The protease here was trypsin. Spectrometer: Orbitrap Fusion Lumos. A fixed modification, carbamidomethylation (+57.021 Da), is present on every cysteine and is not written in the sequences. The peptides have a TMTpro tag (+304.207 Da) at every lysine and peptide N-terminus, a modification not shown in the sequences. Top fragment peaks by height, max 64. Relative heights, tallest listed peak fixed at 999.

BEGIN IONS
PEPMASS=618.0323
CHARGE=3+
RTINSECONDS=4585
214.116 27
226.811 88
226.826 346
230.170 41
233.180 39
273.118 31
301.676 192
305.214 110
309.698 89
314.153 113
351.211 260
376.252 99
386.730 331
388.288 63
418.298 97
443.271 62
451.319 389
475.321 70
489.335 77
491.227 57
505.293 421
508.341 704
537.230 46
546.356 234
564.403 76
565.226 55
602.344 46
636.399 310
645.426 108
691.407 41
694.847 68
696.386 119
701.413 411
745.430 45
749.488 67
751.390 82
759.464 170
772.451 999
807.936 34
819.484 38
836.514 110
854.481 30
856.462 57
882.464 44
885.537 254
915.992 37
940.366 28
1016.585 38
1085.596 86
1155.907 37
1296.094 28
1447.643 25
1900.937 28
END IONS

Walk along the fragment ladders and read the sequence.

A neutral mass of 1851.075 Da follows from the precursor at m/z 618.0323 with charge 3+.

y ions, from the C-terminus, starting at water plus a proton (19.018):
y1 451.319: +432.301 = K(+304.21)
y2 508.341: +57.022 = G
y3 636.399: +128.058 = Q
y4 749.488: +113.089 = L/I
y5 836.514: +87.026 = S
What is left from the last y ion to MH+: 1015.57 = an unread stretch

b series, reading in from the N-terminus, initial value a proton (1.007):
b1 376.252: +375.245 = A with the terminal +304.21
b2 505.293: +129.041 = E
b3 602.344: +97.051 = P
b4 701.413: +99.069 = V
b5 772.451: +71.038 = A
b6 885.537: +113.086 = L/I
b7 1016.585: +131.048 = M

The matched sequence, AEPVALMSLQGK, has a theoretical mass of 1851.079 Da. Telling L from I takes more than these masses.

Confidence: 0.99
Peak assignments:
y1+: 451.319
y2+: 508.341
y3+: 636.399
y4+: 749.488
y5+: 836.514
b1+: 376.252
b2+: 505.293
b3+: 602.344
b4+: 701.413
b5+: 772.451
b6+: 885.537
b7+: 1016.585
y5-NH3+: 819.484
b8-H2O+: 1085.596
intact tag: 305.214